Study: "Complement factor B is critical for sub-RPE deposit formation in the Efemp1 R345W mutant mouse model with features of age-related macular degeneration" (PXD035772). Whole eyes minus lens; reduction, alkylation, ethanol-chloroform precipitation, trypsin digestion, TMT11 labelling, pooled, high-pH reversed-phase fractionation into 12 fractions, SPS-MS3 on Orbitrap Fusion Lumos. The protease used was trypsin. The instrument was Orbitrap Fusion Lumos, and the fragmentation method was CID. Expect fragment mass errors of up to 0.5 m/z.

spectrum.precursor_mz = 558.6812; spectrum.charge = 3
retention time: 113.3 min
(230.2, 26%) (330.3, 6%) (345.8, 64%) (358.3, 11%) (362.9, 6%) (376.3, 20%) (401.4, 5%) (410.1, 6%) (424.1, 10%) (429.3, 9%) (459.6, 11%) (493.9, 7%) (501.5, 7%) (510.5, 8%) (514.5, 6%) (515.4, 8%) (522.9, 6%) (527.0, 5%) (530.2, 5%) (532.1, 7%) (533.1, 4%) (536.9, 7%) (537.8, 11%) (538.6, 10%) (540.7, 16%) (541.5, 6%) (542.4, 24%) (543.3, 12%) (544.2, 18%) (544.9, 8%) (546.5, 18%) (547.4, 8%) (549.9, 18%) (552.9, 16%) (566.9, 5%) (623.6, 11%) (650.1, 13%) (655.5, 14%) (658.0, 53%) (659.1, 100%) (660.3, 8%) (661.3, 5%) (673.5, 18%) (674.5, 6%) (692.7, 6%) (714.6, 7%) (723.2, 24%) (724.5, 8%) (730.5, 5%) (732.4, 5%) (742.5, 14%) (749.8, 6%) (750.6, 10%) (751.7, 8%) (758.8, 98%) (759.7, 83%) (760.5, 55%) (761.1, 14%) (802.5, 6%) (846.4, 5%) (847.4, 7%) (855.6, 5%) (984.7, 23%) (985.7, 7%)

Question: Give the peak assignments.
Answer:
mz,ion
330.3,a1
345.8,y4++
358.3,b1
362.9,b5-H2O++
376.3,y1
429.3,b2
510.5,y7++
515.4,y2-NH3
542.4,b3
552.9,p-H2O+++
566.9,y8++
623.6,y9++
650.1,b10++ or y10-H2O++
655.5,b4
659.1,y10++
673.5,y4-NH3
674.5,y4-NH3 M+1
724.5,b5-H2O
742.5,b5
802.5,y5-NH3
855.6,b6
984.7,b7
985.7,b7 M+1

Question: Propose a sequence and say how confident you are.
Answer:
1. [TMT6plex]-QALLSLEGTRK[TMT6plex] - 0.99

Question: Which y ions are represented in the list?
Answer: y1, y4, y7, y8, y9 and y10.

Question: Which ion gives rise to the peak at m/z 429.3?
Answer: Peak at m/z 429.3, assigned b2: the first 2 residues (QA), charge 1+.

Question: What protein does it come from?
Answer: Chondroitin sulfate proteoglycan 4 (Cspg4, Q8VHY0), residues 1584 to 1594.